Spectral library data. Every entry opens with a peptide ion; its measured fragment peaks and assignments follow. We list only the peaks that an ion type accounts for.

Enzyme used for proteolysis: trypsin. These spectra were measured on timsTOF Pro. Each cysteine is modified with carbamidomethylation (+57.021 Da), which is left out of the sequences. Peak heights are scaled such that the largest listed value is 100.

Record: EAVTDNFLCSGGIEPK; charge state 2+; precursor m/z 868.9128
244.165;6 <y2+>
282.142;10 <b3-H2O+>
331.122;11 <internal-TDN>
355.196;19 <y3-H2O+>
373.206;12 <y3+>
383.190;17 <b4-H2O+>
401.204;6 <b4+>
478.192;20 <internal-TDNF>
498.213;9 <b5-H2O+>
516.225;13 <b5+>
543.312;10 <y5+>
600.331;25 <y6+>
612.251;26 <b6-H2O+>
630.268;12 <b6+>
687.364;37 <y7+>
759.321;36 <b7-H2O+>
777.337;21 <b7+>
829.381;9 <y8-H2O+>
847.393;100 <y8+>
873.400;9 <b8-NH3+>
890.417;7 <b8+>
960.480;92 <y9+>
1107.548;12 <y10+>
1221.585;22 <y11+>
1336.615;19 <y12+>
1420.648;13 <y13-NH3+>
1437.669;45 <y13+>
1519.701;14 <y14-NH3+>
1736.816;18 <parent+>
P(correct): 0.99

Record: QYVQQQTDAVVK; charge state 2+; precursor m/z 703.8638
264.131;15 <a2+>
292.127;61 <b2+>
358.169;10 <internal-QQT>
374.169;29 <b3-NH3+>
502.227;17 <b4-NH3+>
519.254;19 <b4+>
531.310;26 <y5+>
630.279;20 <b5-NH3+>
632.364;19 <y6+>
694.862;100 <parent-H2O++>
743.389;25 <y7-NH3+>
758.340;15 <b6-NH3+>
760.418;56 <y7+>
871.449;26 <y8-NH3+>
888.470;85 <y8+>
973.444;9 <b8-H2O+>
999.508;57 <y9-NH3+>
1016.539;54 <y9+>
1044.485;30 <b9-H2O+>
1115.603;66 <y10+>
P(correct): 0.99

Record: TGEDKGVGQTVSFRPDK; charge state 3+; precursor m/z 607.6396
359.191;13 <y3+>
478.231;7 <b10-H2O++>
530.284;6 <y9-H2O++>
570.248;12 <b6-H2O+>
588.256;5 <b6+>
662.356;9 <y5+>
687.326;5 <b7+>
701.374;5 <y13-NH3++>
731.379;11 <y6-H2O+>
744.347;10 <b8+>
749.392;100 <y6+>
823.417;6 <y15-NH3++>
848.461;43 <y7+>
854.399;11 <b9-H2O+>
855.377;9 <b9-NH3+>
872.415;9 <b9+>
949.511;42 <y8+>
973.451;8 <b10+>
1117.564;9 <y10-NH3+>
P(correct): 0.99

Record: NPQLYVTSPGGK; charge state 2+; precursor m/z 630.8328
261.155;11 <y3+>
323.133;23 <b3-NH3+>
339.199;30 <internal-PQL>
340.159;45 <b3+>
358.206;55 <y4+>
427.231;15 <y5-H2O+>
436.215;19 <b4-NH3+>
445.240;10 <y5+>
453.243;12 <b4+>
516.276;15 <y10-H2O++>
546.284;50 <y6+>
573.809;15 <y11++>
628.335;13 <y7-NH3+>
645.357;100 <y7+>
791.401;8 <y8-NH3+>
808.417;97 <y8+>
921.501;79 <y9+>
1032.536;12 <y10-NH3+>
1049.561;16 <y10+>
1146.608;31 <y11+>
P(correct): 0.99

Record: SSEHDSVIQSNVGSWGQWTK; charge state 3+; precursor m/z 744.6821
248.157;4 <y2+>
434.238;6 <y3+>
492.228;8 <b9++>
526.735;8 <b10-H2O++>
535.744;4 <b10++>
556.197;7 <b5+>
562.298;8 <y4+>
619.319;30 <y5+>
625.219;6 <b6-H2O+>
643.232;27 <b6+>
714.305;18 <a7+>
724.284;28 <b7-H2O+>
742.297;73 <b7+>
805.399;20 <y6+>
827.392;5 <a8+>
855.383;62 <b8+>
892.425;19 <y7+>
931.437;15 <y8-H2O+>
949.449;100 <y8+>
955.448;3 <a9+>
983.443;33 <b9+>
1048.510;10 <y9+>
1049.522;11 <y9+ isotope>
1052.461;13 <b10-H2O+>
1145.549;4 <y10-NH3+>
1166.509;16 <b11-H2O+>
1184.524;8 <b11+>
1249.597;9 <y11+>
1283.586;19 <b12+>
1359.640;13 <y12-H2O+>
1596.699;4 <b15-NH3+>
P(correct): 0.99